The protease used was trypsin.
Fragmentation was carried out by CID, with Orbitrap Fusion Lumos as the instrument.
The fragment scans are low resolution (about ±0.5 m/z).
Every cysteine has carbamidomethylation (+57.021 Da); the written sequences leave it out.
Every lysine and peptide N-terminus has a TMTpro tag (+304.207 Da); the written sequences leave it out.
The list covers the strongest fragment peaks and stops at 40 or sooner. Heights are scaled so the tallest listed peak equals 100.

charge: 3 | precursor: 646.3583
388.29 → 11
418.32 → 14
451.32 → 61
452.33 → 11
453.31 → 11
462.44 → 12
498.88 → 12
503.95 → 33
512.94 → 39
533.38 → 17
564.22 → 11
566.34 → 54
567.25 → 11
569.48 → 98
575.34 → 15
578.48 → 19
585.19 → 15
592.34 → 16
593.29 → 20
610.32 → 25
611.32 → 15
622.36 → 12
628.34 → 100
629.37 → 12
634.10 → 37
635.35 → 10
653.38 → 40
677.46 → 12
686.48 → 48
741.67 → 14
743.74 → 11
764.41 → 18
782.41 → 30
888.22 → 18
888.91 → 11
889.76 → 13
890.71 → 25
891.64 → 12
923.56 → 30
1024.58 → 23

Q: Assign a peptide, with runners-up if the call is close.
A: IGFSTLTMESDK (confidence 99%)

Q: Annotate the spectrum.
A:
b1	418.32
y1	451.32
y1 isotope	452.33
b6++	462.44
y6-H2O++	498.88
b7-H2O++	503.95
b7++	512.94
y7++	564.22
y2	566.34
y2 isotope	567.25
b8-H2O++	569.48
b8++	578.48
b3	622.36
b9-H2O++	634.10
y3-H2O	635.35
y3	653.38
b10-H2O++	677.46
b10++	686.48
y4-H2O	764.41
y4	782.41
b6	923.56
b7	1024.58

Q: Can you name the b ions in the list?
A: b1, b3, b6, b7, b8 and b10.

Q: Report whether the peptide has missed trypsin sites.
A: No site was missed.

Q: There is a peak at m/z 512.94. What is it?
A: The peak at m/z 512.94 comes from b7++, that is, the first 7 residues (IGFSTLT), charge 2+.